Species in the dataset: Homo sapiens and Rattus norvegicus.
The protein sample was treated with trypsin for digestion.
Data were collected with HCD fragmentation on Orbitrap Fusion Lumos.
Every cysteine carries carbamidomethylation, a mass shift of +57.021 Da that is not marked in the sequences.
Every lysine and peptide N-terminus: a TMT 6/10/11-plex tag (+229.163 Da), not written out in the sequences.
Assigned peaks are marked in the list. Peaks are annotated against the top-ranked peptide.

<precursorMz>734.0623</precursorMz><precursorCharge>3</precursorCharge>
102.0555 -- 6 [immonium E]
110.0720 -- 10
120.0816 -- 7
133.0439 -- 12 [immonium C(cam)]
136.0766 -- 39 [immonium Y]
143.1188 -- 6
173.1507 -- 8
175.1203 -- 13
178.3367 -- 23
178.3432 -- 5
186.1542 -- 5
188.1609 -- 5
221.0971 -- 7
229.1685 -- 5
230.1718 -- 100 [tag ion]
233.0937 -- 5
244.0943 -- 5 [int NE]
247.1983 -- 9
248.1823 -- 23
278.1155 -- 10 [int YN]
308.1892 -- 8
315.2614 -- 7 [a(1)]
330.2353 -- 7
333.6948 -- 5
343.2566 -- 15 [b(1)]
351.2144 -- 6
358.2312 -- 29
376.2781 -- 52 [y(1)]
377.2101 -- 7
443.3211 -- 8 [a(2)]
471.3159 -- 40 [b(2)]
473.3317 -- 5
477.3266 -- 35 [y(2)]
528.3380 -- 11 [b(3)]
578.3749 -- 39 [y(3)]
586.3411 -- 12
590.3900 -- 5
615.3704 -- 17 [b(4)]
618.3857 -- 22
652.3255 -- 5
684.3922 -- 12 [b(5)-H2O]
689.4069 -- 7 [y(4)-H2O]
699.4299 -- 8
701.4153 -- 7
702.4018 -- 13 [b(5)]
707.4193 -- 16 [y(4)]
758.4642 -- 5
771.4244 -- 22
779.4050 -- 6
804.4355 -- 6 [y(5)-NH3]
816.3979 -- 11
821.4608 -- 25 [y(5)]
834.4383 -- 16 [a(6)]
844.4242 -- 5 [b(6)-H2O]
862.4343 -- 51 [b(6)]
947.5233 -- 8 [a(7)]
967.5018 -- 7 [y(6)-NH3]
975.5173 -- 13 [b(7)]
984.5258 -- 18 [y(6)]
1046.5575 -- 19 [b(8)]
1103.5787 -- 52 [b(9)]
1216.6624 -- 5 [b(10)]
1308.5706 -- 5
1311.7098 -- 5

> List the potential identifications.
LQGSSCIAGIYNETTK, very strong, 99%